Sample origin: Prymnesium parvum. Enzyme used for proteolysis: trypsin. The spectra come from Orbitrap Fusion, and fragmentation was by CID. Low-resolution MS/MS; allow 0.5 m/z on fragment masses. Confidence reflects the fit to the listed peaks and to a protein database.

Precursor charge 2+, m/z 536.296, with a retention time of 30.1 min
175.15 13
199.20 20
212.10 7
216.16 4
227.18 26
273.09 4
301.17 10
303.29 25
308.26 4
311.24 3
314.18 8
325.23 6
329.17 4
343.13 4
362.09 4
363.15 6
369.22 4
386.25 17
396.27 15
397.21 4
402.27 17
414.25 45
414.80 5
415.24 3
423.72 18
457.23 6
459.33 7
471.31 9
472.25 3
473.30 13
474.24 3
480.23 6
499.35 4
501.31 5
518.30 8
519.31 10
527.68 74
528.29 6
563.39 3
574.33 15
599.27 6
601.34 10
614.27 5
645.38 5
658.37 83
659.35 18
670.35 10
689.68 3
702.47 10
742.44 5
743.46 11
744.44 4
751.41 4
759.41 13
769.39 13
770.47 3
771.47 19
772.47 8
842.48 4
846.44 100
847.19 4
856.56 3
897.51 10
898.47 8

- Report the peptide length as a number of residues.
  Residue count: 11.

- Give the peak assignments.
  175.15 -> y1; 212.10 -> b3-H2O; 273.09 -> a4; 301.17 -> b4; 303.29 -> y2; 386.25 -> y7^2 or a5; 396.27 -> b5-H2O; 397.21 -> b5-H2O 13C; 402.27 -> y3; 414.25 -> b5; 457.23 -> y9^2; 471.31 -> b6; 472.25 -> b6 13C; 473.30 -> y4; 474.24 -> y4 13C; 527.68 -> precursor-H2O^2; 599.27 -> b7; 601.34 -> y5; 658.37 -> y6; 659.35 -> y6 13C; 670.35 -> b8; 751.41 -> b9-H2O; 769.39 -> b9; 770.47 -> b9 13C; 771.47 -> y7; 772.47 -> y7 13C; 842.48 -> y8; 897.51 -> b10

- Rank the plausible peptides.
  ASAALGQAVQR, 0.99